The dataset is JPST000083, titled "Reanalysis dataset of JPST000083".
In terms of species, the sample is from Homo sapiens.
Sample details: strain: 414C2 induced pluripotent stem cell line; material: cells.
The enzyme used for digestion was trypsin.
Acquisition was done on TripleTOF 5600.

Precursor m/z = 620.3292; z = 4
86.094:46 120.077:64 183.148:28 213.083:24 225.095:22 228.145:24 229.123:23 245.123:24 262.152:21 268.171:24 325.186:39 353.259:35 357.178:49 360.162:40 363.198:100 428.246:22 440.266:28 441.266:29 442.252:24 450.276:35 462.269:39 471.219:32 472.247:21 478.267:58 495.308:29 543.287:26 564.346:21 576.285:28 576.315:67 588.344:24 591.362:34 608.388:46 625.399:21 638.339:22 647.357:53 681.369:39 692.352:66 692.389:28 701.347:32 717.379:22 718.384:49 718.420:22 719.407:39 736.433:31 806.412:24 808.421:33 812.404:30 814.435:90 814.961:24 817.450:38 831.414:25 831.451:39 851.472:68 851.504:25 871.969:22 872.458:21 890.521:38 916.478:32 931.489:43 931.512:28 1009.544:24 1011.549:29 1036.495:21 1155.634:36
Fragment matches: 86.09 imm. L/I | 245.12 y2-NH3 | 262.15 y2 | 325.19 internal-PLN | 357.18 internal-LQD | 363.20 y3 | 462.27 y4 | 471.22 internal-NLQD | 478.27 b5-NH3 | 543.29 y15+++ | 576.32 y5 | 608.39 b6 | 647.36 y6 | 692.35 y13++ | 701.35 y7-NH3 | 718.38 y7 | 718.42 b7-H2O | 719.41 b7-NH3 | 736.43 b7 | 817.45 y8 | 831.41 b15++ | 851.47 b8 | 916.48 b17++ | 931.49 y9
Plausible peptides: {"LGPLNLQDPFDLSHNVAANVTSR": 0.99}
Modifications: none; Formula: C108H172N32O35; Monoisotopic mass: 2477.2663 Da; Intensity explained: 47%; Backbone bonds with an ion: 12 of 22; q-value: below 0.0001; Protein: Speckle targeted PIP5K1A-regulated poly(A) polymerase (TUT1, Q9H6E5); Position in protein: 536-558; Residues whose order the peaks leave open: L1-L6, P9-F10, D11-H14, S22-R23